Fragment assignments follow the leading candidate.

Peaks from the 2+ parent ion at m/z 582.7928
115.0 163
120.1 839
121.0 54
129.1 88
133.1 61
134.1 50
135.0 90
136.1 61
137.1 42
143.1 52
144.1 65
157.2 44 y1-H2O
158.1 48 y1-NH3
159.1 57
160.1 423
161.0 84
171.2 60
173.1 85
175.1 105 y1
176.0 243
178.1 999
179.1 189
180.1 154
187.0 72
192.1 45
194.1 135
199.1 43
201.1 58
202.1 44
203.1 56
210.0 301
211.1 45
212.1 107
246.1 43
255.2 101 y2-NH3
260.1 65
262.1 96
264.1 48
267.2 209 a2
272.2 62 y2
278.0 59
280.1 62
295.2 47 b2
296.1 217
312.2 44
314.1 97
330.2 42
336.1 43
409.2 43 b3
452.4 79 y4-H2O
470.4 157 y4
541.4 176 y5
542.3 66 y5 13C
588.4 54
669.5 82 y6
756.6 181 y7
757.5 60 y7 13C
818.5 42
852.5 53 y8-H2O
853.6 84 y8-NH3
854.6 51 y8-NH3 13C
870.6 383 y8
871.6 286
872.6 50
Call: FFNSQAPTPR (0.99)
Intensity explained: 25% | Precursor neutral mass: 1163.571 Da | Order not shown by the fragments: P7-T8

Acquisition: The sample was digested using trypsin. Fragmentation type: HCD. The fragment scans are low resolution (about ±0.5 m/z).